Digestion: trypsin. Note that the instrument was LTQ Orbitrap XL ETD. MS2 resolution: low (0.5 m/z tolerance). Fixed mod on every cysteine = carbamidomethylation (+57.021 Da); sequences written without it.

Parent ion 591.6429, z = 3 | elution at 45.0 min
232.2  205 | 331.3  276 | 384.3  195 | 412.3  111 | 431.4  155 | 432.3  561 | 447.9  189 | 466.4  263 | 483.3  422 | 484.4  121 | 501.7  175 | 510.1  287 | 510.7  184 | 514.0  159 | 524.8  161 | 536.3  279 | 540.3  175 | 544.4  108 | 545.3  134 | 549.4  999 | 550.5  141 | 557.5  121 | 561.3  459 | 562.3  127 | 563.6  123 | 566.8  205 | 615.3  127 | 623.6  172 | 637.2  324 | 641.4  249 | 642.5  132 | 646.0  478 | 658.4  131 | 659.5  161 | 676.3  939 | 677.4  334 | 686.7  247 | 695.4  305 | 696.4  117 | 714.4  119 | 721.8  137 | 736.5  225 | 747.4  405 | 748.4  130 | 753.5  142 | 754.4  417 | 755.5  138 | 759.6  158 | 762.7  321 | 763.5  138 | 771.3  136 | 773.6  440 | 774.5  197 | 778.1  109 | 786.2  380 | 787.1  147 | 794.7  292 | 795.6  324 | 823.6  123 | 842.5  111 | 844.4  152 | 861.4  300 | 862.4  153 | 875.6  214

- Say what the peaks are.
  y2+ (232.2); y3+ (331.3); b4+ (384.3); y4+ (432.3); b5+ (483.3); b5+ isotope (484.4); y10++ (510.7); b11++ (514.0); b6+ (540.3); b12++ (549.4); y5+ (561.3); y5+ isotope (562.3); y11++ (566.8); b7+ (641.4); b7+ isotope (642.5); y13++ (646.0); y6-H2O+ (658.4); y6+ (676.3); y6+ isotope (677.4); y14++ (695.4); b15++ (721.8); b8-H2O+ (736.5); y7+ (747.4); y7+ isotope (748.4); b8+ (754.4); b8+ isotope (755.5); y15++ (759.6); y8-NH3+ (844.4); y8+ (861.4); y8+ isotope (862.4)

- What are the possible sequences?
  AIAQVGTISANADETVGR
Certainty: very strong, 99%

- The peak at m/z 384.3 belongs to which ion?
  The identity of the m/z 384.3 peak is b4+: the first 4 residues (AIAQ), charge 1+.